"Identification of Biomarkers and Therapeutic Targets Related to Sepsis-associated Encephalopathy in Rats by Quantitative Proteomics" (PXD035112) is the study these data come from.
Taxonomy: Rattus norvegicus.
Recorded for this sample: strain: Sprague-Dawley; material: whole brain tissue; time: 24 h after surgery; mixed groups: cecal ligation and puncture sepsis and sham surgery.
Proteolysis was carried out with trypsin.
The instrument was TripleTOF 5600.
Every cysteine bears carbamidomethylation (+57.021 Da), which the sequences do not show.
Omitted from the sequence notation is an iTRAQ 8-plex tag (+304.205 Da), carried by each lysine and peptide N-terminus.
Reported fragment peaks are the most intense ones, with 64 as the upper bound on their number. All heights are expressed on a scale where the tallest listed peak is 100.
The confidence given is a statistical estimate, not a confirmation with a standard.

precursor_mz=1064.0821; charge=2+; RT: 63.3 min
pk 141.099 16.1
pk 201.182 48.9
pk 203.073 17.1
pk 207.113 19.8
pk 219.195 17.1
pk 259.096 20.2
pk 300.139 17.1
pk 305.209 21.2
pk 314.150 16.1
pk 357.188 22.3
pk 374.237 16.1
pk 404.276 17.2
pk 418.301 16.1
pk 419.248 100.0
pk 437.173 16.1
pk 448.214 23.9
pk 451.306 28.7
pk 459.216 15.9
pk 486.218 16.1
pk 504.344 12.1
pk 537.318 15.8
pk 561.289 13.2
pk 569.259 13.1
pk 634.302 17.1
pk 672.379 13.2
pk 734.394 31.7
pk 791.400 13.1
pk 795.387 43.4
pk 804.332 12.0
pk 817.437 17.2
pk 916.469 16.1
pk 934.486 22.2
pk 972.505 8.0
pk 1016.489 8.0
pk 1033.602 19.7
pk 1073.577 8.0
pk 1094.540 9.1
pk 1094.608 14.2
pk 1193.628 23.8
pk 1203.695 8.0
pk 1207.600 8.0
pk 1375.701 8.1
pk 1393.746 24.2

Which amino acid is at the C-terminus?
R (arginine).

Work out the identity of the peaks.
{"448.214": "y4", "561.289": "y5", "795.387": "y7", "1094.540": "y10", "1193.628": "y11", "1393.746": "y13", "419.248": "b1", "734.394": "b4", "1033.602": "b7", "1203.695": "b9", "1375.701": "y13-H2O", "817.437": "b5-H2O", "1073.577": "b8-NH3", "504.344": "a2", "305.209": "tag ion"}

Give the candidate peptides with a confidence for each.
NLSDTVVGLESFIGSER
Conf.: secure, 99%